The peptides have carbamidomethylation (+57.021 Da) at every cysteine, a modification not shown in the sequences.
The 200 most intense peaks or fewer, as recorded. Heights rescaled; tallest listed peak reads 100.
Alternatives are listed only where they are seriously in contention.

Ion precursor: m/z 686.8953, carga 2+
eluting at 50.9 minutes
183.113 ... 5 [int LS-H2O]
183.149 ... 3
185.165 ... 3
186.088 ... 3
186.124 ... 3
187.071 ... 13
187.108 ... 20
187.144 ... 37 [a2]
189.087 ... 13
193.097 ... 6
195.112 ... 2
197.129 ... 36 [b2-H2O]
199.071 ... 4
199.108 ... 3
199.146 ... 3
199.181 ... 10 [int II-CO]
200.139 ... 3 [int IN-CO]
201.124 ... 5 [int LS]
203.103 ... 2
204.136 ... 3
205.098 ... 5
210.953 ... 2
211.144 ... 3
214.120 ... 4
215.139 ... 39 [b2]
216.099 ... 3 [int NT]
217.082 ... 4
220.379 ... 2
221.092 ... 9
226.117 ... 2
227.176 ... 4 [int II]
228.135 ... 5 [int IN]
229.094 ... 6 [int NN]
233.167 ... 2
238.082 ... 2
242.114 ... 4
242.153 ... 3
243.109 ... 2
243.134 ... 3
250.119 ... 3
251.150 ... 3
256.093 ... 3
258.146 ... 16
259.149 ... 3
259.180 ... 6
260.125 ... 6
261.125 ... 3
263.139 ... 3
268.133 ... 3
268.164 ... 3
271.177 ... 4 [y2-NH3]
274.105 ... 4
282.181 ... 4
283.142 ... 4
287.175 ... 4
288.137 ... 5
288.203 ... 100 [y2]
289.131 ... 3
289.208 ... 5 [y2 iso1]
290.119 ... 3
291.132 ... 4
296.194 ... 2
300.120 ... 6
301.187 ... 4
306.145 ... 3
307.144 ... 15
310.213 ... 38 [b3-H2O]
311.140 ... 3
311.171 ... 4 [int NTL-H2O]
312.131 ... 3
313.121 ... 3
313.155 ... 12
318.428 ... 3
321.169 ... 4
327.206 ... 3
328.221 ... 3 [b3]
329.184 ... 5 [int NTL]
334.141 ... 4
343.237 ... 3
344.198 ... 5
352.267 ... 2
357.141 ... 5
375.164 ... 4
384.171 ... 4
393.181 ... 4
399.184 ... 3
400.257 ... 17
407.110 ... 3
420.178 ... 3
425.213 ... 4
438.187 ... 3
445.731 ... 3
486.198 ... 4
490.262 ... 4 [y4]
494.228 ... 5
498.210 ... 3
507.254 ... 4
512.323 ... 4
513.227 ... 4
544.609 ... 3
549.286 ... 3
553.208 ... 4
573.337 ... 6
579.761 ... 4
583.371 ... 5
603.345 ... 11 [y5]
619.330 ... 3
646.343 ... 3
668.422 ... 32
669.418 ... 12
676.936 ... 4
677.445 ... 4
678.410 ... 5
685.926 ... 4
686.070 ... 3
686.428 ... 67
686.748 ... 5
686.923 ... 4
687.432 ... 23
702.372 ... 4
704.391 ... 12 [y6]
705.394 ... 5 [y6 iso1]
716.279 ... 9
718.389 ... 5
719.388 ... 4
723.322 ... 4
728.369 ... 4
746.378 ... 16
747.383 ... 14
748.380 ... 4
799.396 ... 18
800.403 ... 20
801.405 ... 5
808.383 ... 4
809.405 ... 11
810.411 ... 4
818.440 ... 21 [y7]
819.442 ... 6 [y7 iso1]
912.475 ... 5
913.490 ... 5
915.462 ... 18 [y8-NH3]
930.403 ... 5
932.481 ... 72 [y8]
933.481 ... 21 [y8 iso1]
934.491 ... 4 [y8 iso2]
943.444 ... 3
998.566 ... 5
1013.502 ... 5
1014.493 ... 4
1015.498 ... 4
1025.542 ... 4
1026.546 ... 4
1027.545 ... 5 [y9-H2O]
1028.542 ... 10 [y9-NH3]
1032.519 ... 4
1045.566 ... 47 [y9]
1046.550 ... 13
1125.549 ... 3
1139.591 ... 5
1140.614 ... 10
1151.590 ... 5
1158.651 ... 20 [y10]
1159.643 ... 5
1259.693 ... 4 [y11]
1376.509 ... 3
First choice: ITIINNTLSDIR
Match confidence: 99%
Competing matches: n/a
Modifications: none
Monoisotopic mass: 1371.7722 Da
Bonds covered: 9 of 11
Measured neutral mass: 1371.776 Da
Peptide ends: one end was not made by the enzyme

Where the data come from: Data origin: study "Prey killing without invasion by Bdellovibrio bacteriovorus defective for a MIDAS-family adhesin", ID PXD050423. Proteomics of empty E. coli prey bdelloplasts left after predation by a Bdellovibrio bacteriovorus mutant lacking the MIDAS adhesin gene bd0875. The aim was to show that predator proteins secreted during failed invasion remain in the dead prey. A single enriched sample was analysed. Conditions of this sample: organism: Escherichia coli prey with Bdellovibrio bacteriovorus predator; strain: B. bacteriovorus HD100 Δbd0875 on E. coli S17-1; material: empty bdelloplasts enriched by Percoll gradient; genotype: predator deletion of bd0875 (MIDAS adhesin). The peptides result from digestion with trypsin. The mass spectrometer used was Q Exactive, with HCD as the fragmentation method.